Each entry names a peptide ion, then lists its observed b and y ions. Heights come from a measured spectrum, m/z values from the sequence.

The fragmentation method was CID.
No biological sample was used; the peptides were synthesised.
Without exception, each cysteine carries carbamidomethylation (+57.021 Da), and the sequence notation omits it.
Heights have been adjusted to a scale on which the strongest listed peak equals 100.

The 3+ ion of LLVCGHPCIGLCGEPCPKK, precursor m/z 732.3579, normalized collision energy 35
227.175 5 b2
266.649 1 y4++
275.208 1 y2
315.176 3 y5++
326.244 3 b3
372.261 4 y3
389.207 2 b7++
408.208 4 y7++
469.223 3 b8++
486.274 2 b4
488.223 7 y8++
532.291 2 y4
543.296 4 b5
544.765 8 y9++
554.276 6 b10++
573.276 8 y10++
610.818 6 b11++
629.344 16 y5
680.355 13 b6
690.833 10 b12++
709.833 12 y12++
719.344 6 b13++
758.359 23 y13++
758.387 23 y6
777.408 1 b7
783.865 4 b14++
815.408 17 y7
826.889 6 y14++
832.391 3 b15++
855.400 18 y15++
912.407 5 b16++
935.415 59 y16++
937.438 5 b8
960.933 3 b17++
975.439 16 y8
984.949 100 y17++
1024.980 3 b18++
1041.491 5 y18++
1050.522 4 b9
1088.523 3 y9
1107.544 5 b10
1145.544 4 y10
1220.628 7 b11
1258.628 1 y11
1380.658 1 b12
1437.680 1 b13
1515.712 1 y13
1566.723 2 b14
1823.806 1 b16

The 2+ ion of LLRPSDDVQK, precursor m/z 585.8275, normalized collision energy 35
227.175 2 b2
275.171 7 y2
284.184 1 b5++
302.650 2 y5++
374.240 40 y3
383.277 18 b3
394.693 1 y7++
399.211 3 b7++
448.745 9 b8++
472.743 3 y8++
480.329 1 b4
489.267 36 y4
512.775 6 b9++
529.285 4 y9++
567.361 8 b5
604.294 1 y5
682.388 51 b6
691.326 1 y6
788.378 22 y7
797.415 100 b7
896.484 56 b8
944.480 1 y8
1024.542 54 b9
1057.564 1 y9

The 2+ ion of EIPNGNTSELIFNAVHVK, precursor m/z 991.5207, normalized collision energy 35
340.187 1 b3
383.240 27 y3
454.230 2 b4
482.309 13 y4
511.251 1 b5
553.346 15 y5
585.338 24 y10++
625.294 7 b6
667.389 26 y6
679.377 2 y12++
726.342 5 b7
736.399 3 y13++
764.910 20 y14++
813.374 12 b8
814.457 100 y7
821.931 7 y15++
868.934 4 b16++
918.468 17 b17++
926.999 27 y17++
927.541 63 y8
942.416 14 b9
1040.625 32 y9
1055.500 13 b10
1168.584 22 b11
1169.668 27 y10
1256.700 36 y11
1315.653 7 b12
1357.747 26 y12
1429.696 4 b13
1471.790 9 y13
1500.733 6 b14
1528.812 9 y14
1599.801 10 b15
1642.855 3 y15
1736.860 4 b16
1739.907 8 y16
1835.929 2 b17

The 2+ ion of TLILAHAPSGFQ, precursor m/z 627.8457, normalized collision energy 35
215.139 29 b2
294.145 14 y2
328.223 32 b3
351.166 9 y3
372.177 1 y7++
407.696 1 y8++
409.250 1 b8++
438.198 8 y4
441.307 13 b4
452.766 1 b9++
464.238 3 y9++
481.277 1 b10++
512.344 14 b5
520.780 74 y10++
535.251 56 y5
554.811 27 b11++
577.322 3 y11++
606.288 25 y6
649.403 17 b6
720.440 52 b7
743.347 30 y7
814.384 53 y8
817.493 10 b8
904.525 24 b9
927.468 70 y9
961.547 23 b10
1040.552 48 y10
1108.615 100 b11
1153.636 1 y11

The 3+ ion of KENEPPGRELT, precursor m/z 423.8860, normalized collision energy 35
120.066 1 y1
233.150 1 y2
251.119 2 b4++
258.145 1 b2
288.161 1 y5++
299.645 9 b5++
336.687 17 y6++
348.172 3 b6++
362.192 1 y3
372.188 3 b3
376.682 5 b7++
385.214 39 y7++
454.733 2 b8++
501.230 46 b4
518.293 2 y4
519.254 7 b9++
571.278 4 y10++
575.796 100 b10++
598.283 12 b5
672.367 32 y6
695.336 1 b6
752.357 1 b7
769.420 1 y7
908.458 1 b8
1012.506 1 y9

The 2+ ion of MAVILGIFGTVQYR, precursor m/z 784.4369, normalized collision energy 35
302.153 7 b3
338.182 17 y2
415.237 15 b4
466.241 34 y3
492.269 2 y8++
528.321 24 b5
565.309 25 y4
577.322 4 y10++
585.343 27 b6
633.864 11 y11++
666.357 34 y5
683.398 11 y12++
698.427 56 b7
723.378 100 y6
845.495 66 b8
870.447 91 y7
902.517 25 b9
983.531 23 y8
1003.565 16 b10
1040.552 98 y9
1102.633 12 b11
1153.636 24 y10
1230.692 13 b12
1266.720 8 y11
1365.789 2 y12
1393.755 15 b13

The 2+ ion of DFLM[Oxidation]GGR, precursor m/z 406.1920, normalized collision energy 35
175.119 4 y1
218.602 1 y4++
232.140 3 y2
263.103 47 b2
275.144 41 y5++
289.162 35 y3
348.679 9 y6++
376.187 23 b3
436.197 62 y4
523.222 18 b4
549.281 100 y5
580.244 2 b5
637.265 1 b6
696.350 1 y6

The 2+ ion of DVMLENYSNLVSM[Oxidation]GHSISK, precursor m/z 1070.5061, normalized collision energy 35
346.143 8 b3
347.229 4 y3
434.261 14 y4
459.227 7 b4
481.242 1 y9++
571.320 7 y5
588.270 7 b5
594.806 1 y11++
628.341 23 y6
702.313 5 b6
719.853 3 y13++
775.377 14 y7
776.875 12 y14++
841.396 15 y15++
862.409 100 y8
865.376 30 b7
897.938 27 y16++
952.408 6 b8
961.477 44 y9
963.458 32 y17++
997.453 5 b18++
1012.993 12 y18++
1066.451 1 b9
1074.561 1 y10
1179.535 42 b10
1188.604 25 y11
1275.636 58 y12
1278.604 26 b11
1365.635 3 b12
1438.699 24 y13
1512.671 2 b13
1552.742 32 y14
1569.692 2 b14
1681.785 12 y15
1706.751 13 b15
1793.783 5 b16
1794.869 4 y16
1906.867 13 b17
1925.910 1 y17
1993.899 2 b18